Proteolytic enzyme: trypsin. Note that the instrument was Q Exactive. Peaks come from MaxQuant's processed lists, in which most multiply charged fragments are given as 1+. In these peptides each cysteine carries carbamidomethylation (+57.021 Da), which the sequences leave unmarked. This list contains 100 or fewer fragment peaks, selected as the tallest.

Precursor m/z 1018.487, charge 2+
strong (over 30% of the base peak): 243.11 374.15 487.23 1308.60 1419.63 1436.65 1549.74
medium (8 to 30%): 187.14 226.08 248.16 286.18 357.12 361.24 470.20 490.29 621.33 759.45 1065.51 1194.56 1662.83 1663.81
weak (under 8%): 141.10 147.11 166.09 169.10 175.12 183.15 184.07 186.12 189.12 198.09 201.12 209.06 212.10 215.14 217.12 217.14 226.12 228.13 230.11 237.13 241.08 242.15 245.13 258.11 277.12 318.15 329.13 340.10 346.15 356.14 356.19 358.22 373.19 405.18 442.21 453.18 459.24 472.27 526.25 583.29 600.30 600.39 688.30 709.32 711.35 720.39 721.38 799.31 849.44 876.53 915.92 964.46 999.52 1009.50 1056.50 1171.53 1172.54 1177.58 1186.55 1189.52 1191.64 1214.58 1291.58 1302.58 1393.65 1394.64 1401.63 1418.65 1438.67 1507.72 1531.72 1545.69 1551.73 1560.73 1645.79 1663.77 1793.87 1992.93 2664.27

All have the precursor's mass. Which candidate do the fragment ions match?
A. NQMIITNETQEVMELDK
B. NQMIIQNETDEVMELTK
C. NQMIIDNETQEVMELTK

NQMIIQNETDEVMELTK, option B.

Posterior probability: 99%
Ions assigned:
y1 +K	147.11
y2 +T	248.16
y3 +L	361.24
y4 +E	490.29
y5 +M	621.33
y6 +V	720.39
y7 +E	849.44
y8 +D	964.46
y9 +T	1065.51
y10 +E	1194.56
y11 +N	1308.60
y12 +Q	1436.65
y13 +I	1549.74
y14 +I	1662.83
y15 +M	1793.87
b2 +NQ	243.11
b3 +M	374.15
b4 +I	487.23
y4-H2O	472.27
y11-NH3	1291.58
y12-H2O	1418.65
y12-NH3	1419.63
y13-H2O	1531.72
y14-NH3	1645.79
b2-NH3	226.08
b3-H2O	356.14
b3-NH3	357.12
b4-NH3	470.20
b5-NH3	583.29
b6-NH3	711.35
a3	346.15
a4	459.24
LT-CO internal	187.14
LT internal	215.14
MI-CO internal	217.14
IQ internal	242.15
MI internal	245.13
IQN internal	356.19
MII internal	358.22
QMI internal	373.19